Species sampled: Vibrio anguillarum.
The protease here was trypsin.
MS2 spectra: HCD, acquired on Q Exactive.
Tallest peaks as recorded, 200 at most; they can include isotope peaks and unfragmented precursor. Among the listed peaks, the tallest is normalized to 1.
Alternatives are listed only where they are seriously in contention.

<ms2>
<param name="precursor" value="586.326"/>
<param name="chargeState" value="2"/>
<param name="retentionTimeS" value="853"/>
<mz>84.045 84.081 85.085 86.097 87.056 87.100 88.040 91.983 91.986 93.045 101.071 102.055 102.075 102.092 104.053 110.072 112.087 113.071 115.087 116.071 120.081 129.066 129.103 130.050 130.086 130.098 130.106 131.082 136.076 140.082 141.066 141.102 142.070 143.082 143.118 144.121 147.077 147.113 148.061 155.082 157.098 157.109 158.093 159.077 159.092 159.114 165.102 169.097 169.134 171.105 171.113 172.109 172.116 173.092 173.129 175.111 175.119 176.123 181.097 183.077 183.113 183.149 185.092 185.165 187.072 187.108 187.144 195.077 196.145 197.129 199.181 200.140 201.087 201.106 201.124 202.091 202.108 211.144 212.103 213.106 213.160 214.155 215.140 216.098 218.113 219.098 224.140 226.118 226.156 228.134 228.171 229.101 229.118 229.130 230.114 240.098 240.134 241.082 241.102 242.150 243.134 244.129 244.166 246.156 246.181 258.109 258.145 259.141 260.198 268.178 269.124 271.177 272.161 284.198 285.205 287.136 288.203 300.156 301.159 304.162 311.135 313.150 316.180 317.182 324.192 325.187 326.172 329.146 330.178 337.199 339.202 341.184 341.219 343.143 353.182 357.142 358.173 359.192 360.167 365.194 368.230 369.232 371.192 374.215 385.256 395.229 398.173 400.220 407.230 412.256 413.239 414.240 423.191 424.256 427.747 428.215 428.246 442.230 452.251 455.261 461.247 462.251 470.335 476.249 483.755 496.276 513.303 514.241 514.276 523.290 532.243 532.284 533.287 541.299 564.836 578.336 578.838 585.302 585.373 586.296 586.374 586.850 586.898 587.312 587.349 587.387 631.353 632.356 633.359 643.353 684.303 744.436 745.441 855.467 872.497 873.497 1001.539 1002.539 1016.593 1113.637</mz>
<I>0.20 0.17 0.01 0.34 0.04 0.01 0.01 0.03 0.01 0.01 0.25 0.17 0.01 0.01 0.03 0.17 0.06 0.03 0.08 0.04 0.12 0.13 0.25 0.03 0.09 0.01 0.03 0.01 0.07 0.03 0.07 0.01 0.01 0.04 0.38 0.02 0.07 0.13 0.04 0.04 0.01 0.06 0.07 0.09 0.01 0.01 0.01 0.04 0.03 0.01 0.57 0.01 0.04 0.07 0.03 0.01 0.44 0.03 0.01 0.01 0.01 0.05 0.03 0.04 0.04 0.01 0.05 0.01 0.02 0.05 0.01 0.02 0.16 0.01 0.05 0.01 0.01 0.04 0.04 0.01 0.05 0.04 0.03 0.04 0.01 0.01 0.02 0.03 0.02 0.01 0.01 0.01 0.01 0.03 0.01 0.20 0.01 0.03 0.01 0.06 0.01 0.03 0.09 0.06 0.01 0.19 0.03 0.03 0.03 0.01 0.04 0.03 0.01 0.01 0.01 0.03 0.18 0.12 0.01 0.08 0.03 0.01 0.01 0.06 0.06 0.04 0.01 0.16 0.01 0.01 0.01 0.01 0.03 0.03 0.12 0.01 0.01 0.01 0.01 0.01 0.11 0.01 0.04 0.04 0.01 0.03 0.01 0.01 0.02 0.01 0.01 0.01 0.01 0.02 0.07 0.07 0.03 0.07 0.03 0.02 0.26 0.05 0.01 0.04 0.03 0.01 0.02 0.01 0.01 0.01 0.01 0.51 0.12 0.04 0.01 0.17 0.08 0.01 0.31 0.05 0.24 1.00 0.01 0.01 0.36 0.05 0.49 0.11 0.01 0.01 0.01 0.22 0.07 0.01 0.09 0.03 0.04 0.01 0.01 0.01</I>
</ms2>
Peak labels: y1 = 175.119, y2 = 246.156, y3 = 374.215, y4 = 461.247, y5 = 532.284, y6 = 631.353, y6++ = 316.180, y7 = 744.436, y8 = 872.497, y9 = 1001.539, b2 = 171.113, b3 = 300.156, b4 = 428.215, b5 = 541.299, y1-H2O = 157.109, y1-NH3 = 158.093, y2-NH3 = 229.130, y5-H2O = 514.276, y8-NH3 = 855.467, y8-H2O++ = 427.747, b5-H2O = 523.290, a2 = 143.118, a3 = 272.161, a4 = 400.220, a5 = 513.303, int AS-CO = 131.082, int AS-H2O = 141.066, int AS = 159.077, int AE-CO = 173.092, int AE-H2O = 183.077, int LV-CO = 185.165, int AE = 201.087, int LV = 213.160, int QL-CO = 214.155, int SQ = 216.098, int EQ-CO = 230.114, int EQ-H2O = 240.098, int VAS-H2O = 240.134, int QL = 242.150, int EQ = 258.109, int VAS = 258.145, int ASQ-H2O = 269.124, int LVA = 284.198, int ASQ = 287.136, int AEQ-H2O = 311.135, int AEQ = 329.146, int QLV = 341.219, int EQL-H2O = 353.182, int ASQA = 358.173, int EQL = 371.192, int QLVA = 412.256, int AEQL = 442.230, immonium E-H2O = 84.045, immonium L/I = 86.097, immonium Q = 101.071, immonium E = 102.055, immonium R-NH3 = 112.087, immonium L/I isotope = 87.100, immonium Q isotope = 102.075, int AS-H2O isotope = 142.070, a2 isotope = 144.121, b2 isotope = 172.116, y1 isotope = 176.123, int AE isotope = 202.091, int EQ-H2O isotope = 241.102, b3 isotope = 301.159, y8-H2O++ isotope = 428.246, y4 isotope = 462.251, y5 isotope = 533.287, y6 isotope = 632.356, y6 2nd isotope = 633.359, y7 isotope = 745.441, y8 isotope = 873.497, y9 isotope = 1002.539
Ranked matches:
  VAEQLVASQAR (prob. 99%)
Formula: C49H86N16O17 | Calculated mass: 1170.6357 Da | Intensity explained: 53% | Bonds covered: 9 of 10 | From protein: Large ribosomal subunit protein bL9 (rplI, A0A191W131) | Position in protein: 58-68 | Organism: Vibrio anguillarum | Observed mass: 1170.637 Da